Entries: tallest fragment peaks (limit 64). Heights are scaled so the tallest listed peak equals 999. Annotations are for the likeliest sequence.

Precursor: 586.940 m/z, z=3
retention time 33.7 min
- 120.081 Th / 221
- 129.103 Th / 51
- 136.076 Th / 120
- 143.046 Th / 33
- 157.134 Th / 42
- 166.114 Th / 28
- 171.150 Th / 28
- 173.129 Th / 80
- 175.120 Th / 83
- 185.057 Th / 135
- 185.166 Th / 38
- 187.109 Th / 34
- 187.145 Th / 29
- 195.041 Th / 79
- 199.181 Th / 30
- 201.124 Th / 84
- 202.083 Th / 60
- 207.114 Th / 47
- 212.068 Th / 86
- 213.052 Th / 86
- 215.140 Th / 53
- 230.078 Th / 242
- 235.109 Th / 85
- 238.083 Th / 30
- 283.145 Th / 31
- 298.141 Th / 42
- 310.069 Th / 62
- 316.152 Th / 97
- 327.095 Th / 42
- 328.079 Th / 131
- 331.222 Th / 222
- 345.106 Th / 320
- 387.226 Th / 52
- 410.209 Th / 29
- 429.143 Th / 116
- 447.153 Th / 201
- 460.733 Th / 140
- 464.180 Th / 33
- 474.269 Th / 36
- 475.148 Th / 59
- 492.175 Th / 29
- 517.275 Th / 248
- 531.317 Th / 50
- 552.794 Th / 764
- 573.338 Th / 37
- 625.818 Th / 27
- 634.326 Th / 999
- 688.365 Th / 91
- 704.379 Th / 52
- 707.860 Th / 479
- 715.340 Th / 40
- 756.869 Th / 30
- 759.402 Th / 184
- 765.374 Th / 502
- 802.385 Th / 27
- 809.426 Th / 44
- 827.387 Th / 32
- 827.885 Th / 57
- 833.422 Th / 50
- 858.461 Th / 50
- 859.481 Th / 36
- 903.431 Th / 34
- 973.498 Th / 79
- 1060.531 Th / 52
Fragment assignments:
175.120,y1 +R
331.222,y2 +R
166.114,y2++
410.209,y7++
460.733,y8++ +T
517.275,y9++ +L
552.794,y10++ +A
634.326,y11++ +Y
707.860,y12++ +F
765.374,y13++ +D
230.078,b2 +DN
345.106,b3 +D
492.175,b4 +F
802.385,y7-NH3
903.431,y8-NH3
625.818,y11-NH3++
212.068,b2-H2O
213.052,b2-NH3
327.095,b3-H2O
328.079,b3-NH3
475.148,b4-NH3
202.083,a2
464.180,a4
187.145,int(LT-CO)
207.114,int(YA-CO)
215.140,int(LT)
235.109,int(YA)
387.226,int(ALTT)
120.081,imm F
136.076,imm Y
Suggested sequence: DNDFYALTTGQSDRR 0.99
Matched intensity: 71% | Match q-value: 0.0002 | Precursor neutral mass: 1757.798 Da
Probably co-isolated: LSDVADVELGR (2+), giving b2 201.124, b3 316.152, y4 474.269, y5 573.338, y6 688.365, y7 759.402, y9 973.498, y10 1060.531

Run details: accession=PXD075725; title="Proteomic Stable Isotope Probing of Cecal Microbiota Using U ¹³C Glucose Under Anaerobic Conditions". Experimental condition: organism: mouse cecal microbiota; treatment: 100% U-13C glucose labelling; medium: deoxygenated M9 medium with 0.3 g/L sodium thioglycolate; setting: anaerobic incubation. Enzymatic digestion was performed using trypsin. Tandem mass spectra were obtained on Orbitrap Fusion Lumos by means of HCD fragmentation.